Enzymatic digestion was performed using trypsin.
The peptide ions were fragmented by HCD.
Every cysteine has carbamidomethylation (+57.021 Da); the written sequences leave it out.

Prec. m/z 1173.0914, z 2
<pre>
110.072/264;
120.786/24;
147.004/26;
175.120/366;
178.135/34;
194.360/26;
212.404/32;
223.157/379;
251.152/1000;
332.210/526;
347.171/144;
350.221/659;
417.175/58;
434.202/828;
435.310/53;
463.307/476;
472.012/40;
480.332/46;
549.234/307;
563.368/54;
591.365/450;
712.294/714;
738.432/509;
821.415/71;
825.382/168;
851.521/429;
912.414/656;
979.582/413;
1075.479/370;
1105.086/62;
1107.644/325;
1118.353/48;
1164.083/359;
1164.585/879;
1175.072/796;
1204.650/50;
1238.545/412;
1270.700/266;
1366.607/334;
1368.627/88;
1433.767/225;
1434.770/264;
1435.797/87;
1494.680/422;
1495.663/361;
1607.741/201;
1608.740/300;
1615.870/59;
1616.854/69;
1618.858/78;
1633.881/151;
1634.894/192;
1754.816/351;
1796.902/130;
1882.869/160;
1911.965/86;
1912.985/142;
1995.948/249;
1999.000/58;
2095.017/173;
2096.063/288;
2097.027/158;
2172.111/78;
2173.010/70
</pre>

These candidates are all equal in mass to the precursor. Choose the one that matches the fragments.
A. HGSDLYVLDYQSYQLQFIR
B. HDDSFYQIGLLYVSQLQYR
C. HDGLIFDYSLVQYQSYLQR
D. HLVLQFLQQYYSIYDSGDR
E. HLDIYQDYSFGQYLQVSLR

Answer: D
Number of matched b and y ions: 1 for A, 1 for B, 1 for C, 28 for D and 3 for E.

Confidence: 0.99
Identified fragments: y1 +R 175.120 | y3 +GD 347.171 | y4 +S 434.202 | y5 +D 549.234 | y6 +Y 712.294 | y7 +I 825.382 | y8 +S 912.414 | y9 +Y 1075.479 | y10 +Y 1238.545 | y11 +Q 1366.607 | y12 +Q 1494.680 | y13 +L 1607.741 | y14 +F 1754.816 | y15 +Q 1882.869 | y16 +L 1995.948 | y17 +V 2095.017 | b2 +HL 251.152 | b3 +V 350.221 | b4 +L 463.307 | b5 +Q 591.365 | b6 +F 738.432 | b7 +L 851.521 | b8 +Q 979.582 | b9 +Q 1107.644 | b10 +Y 1270.700 | b11 +Y 1433.767 | b13 +SI 1633.881 | b15 +YD 1911.965 | b16 +S 1999.000 | y4-NH3 417.175 | b3-H2O 332.210 | b13-H2O 1615.870 | b13-NH3 1616.854 | a2 223.157 | a4 435.310 | a5 563.368 | precursor-H2O++ 1164.083 | precursor-NH3++ 1164.585 | Imm-H 110.072 | b11 M+1 1434.770 | y13 M+1 1608.740 | b13 M+1 1634.894 | b15 M+1 1912.985